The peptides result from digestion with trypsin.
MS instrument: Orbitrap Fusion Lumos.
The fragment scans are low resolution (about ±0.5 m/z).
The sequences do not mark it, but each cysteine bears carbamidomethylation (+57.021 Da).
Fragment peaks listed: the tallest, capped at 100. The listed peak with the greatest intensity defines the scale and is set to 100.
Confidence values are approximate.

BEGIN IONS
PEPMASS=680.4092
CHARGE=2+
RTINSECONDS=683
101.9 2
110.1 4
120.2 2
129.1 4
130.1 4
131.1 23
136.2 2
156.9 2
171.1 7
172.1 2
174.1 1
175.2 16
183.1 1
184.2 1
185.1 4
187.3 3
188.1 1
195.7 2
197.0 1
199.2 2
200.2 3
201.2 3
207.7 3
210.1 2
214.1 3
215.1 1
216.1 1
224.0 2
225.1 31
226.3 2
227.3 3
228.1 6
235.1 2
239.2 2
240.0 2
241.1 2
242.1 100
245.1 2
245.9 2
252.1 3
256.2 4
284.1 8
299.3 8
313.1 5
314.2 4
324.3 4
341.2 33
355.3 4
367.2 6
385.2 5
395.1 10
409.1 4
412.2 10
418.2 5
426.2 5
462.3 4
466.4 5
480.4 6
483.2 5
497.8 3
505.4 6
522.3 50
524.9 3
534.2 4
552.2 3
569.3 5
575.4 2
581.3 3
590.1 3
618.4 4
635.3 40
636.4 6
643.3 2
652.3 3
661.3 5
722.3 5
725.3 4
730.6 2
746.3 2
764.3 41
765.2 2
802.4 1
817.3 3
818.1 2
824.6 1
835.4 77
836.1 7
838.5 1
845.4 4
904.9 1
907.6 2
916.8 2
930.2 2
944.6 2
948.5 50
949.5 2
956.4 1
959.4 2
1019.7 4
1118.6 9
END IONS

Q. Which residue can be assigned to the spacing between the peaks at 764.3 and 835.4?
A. The two peaks differ by 71.1; this matches alanine (A), residue mass 71.0.

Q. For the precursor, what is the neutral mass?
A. Applying (m/z − 1.00728) × 2 yields 1358.804 Da.

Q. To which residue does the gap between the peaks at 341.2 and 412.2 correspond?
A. The gap comes to 71.0. The residue that fits is alanine (A), residue mass 71.0.

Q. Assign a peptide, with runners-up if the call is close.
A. LQVALAEIPLHR
Conf.: confident
Also possible: none in contention

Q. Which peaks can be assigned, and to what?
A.
- immonium H, 110.1
- y1, 175.2
- a2, 214.1
- b2-NH3, 225.1
- b2, 242.1
- a3, 313.1
- b3-NH3, 324.3
- b3, 341.2
- b4-NH3, 395.1
- b4, 412.2
- y7++, 418.2
- y4, 522.3
- y5-NH3, 618.4
- y5, 635.3
- y5 iso1, 636.4
- b7, 725.3
- y6-H2O, 746.3
- y6, 764.3
- y6 iso1, 765.2
- y7, 835.4
- y8, 948.5
- y8 iso1, 949.5
- y9, 1019.7
- y10, 1118.6

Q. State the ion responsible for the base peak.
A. The signal at m/z 242.1 is annotated b2: the first 2 residues (LQ), charge 1+.

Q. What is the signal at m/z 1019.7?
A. That's y9 at m/z 1019.7, in other words the last 9 residues (ALAEIPLHR), charge 1+.

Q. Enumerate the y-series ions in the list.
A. y1, y4, y5, y6, y7, y8, y9 and y10.

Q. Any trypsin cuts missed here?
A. No missed sites.